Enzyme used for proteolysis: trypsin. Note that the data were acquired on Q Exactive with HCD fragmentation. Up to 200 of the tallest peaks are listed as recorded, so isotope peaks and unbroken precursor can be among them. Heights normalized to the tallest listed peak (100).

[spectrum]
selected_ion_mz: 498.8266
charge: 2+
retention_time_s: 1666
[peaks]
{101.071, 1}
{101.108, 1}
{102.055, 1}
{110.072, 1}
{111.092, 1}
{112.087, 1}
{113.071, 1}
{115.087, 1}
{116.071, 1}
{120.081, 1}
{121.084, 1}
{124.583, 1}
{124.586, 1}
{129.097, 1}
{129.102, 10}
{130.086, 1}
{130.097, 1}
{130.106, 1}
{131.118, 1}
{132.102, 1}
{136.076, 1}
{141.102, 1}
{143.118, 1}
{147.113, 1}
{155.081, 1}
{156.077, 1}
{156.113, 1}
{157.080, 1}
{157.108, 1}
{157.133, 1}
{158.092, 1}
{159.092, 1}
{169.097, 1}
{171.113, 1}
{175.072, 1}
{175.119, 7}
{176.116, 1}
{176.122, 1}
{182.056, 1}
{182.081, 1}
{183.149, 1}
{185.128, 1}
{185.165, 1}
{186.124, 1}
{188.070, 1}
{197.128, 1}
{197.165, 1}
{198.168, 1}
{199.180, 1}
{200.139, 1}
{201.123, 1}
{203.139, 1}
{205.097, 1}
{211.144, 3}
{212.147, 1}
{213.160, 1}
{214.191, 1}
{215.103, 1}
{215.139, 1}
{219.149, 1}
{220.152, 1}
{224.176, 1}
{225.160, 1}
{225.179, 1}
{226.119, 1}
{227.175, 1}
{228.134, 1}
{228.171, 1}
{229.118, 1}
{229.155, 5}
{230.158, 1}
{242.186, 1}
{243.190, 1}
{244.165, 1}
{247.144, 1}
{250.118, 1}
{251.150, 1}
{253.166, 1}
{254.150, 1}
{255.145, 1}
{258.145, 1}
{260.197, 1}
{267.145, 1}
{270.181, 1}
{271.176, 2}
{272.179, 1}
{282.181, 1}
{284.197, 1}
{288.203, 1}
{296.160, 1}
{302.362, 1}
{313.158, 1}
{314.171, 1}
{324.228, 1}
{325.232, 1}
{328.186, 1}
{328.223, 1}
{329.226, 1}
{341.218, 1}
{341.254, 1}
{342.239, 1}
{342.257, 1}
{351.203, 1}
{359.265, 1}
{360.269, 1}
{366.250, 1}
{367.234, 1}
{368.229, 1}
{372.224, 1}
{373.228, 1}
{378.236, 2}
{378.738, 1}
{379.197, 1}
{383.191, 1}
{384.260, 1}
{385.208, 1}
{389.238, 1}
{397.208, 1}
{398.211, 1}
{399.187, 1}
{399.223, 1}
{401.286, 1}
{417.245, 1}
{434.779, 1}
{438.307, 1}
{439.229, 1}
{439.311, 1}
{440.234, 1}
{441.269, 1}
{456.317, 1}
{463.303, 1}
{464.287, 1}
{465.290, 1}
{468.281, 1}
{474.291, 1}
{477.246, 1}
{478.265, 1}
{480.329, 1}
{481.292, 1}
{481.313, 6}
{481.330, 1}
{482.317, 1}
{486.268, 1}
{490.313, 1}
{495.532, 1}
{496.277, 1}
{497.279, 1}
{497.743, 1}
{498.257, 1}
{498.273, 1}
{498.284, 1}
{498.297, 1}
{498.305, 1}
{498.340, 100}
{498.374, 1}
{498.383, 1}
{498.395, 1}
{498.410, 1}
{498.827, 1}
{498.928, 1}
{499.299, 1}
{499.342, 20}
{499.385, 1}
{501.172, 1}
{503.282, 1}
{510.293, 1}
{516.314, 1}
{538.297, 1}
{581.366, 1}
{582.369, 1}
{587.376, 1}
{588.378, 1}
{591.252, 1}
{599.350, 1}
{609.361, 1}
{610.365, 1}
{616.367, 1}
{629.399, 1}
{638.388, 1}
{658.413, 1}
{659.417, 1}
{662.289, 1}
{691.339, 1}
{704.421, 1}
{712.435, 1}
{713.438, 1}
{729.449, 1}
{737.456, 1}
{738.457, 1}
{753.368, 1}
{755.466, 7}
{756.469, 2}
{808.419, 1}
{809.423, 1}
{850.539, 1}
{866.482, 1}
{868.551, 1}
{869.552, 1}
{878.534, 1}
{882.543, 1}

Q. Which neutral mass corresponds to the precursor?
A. That works out to 995.639 Da: (m/z − 1.00728) × 2.

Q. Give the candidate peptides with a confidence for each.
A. {"KLPALDVLK": "very high"}

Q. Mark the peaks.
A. 101.108 (a1); 129.102 (y1-H2O); 130.086 (y1-NH3); 130.106 (y1-H2O M+1); 147.113 (y1); 197.128 (b4-NH3²⁺); 214.191 (a2); 224.176 (b2-H2O); 225.160 (b2-NH3); 225.179 (b2-H2O M+1); 242.186 (b2); 243.190 (b2 M+1); 260.197 (y2); 282.181 (int(LPA)); 328.186 (int(LDV)); 341.254 (y3-H2O); 342.239 (y3-NH3); 342.257 (y3-H2O M+1); 359.265 (y3); 360.269 (y3 M+1); 378.236 (y7²⁺); 378.738 (y7²⁺ M+1); 397.208 (int(PALD)); 398.211 (int(PALD) M+1); 399.223 (int(ALDV)); 434.779 (y8²⁺); 441.269 (int(LDVL)); 474.291 (y4); 490.313 (prec-NH3²⁺); 496.277 (int(PALDV)); 497.279 (int(PALDV) M+1); 498.827 (prec²⁺); 587.376 (y5); 588.378 (y5 M+1); 609.361 (int(PALDVL)); 610.365 (int(PALDVL) M+1); 638.388 (b6); 658.413 (y6); 659.417 (y6 M+1); 737.456 (b7); 738.457 (b7 M+1); 755.466 (y7); 756.469 (y7 M+1); 850.539 (b8); 868.551 (y8); 869.552 (y8 M+1)

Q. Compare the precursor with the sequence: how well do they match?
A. Against the calculated m/z of 498.8262, the error is +0.7 ppm.